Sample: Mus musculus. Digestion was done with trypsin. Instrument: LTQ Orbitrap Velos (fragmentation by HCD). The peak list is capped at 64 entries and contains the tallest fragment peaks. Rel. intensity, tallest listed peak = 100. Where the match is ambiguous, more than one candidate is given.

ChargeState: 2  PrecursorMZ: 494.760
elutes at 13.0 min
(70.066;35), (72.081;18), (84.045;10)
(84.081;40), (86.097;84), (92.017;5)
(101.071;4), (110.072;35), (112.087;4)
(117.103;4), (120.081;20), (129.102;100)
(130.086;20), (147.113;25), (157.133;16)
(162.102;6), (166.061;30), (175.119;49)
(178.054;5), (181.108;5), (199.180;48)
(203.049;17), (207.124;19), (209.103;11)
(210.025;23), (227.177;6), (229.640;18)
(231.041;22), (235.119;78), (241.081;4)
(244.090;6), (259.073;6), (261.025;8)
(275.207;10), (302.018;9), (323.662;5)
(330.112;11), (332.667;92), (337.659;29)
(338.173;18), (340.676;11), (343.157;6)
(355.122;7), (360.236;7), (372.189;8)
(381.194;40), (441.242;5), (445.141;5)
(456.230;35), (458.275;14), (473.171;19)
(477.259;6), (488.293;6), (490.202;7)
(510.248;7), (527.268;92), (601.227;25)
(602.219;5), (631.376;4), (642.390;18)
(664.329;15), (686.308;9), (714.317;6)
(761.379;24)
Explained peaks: 129.102 = y1-H2O, 86.097 = imm(L/I), 84.081 = imm(K-NH3), 147.113 = y1, 601.227 = b5, 130.086 = y1-NH3, 473.171 = b4, 72.081 = imm(V), 275.207 = y2, 84.045 = imm(Q-NH3), 259.073 = b2, 714.317 = b6, 631.376 = y5, 101.071 = imm(Q)
Sequence: M[Oxidation]E[Dehydrated]VDQLKK
Confidence: 75%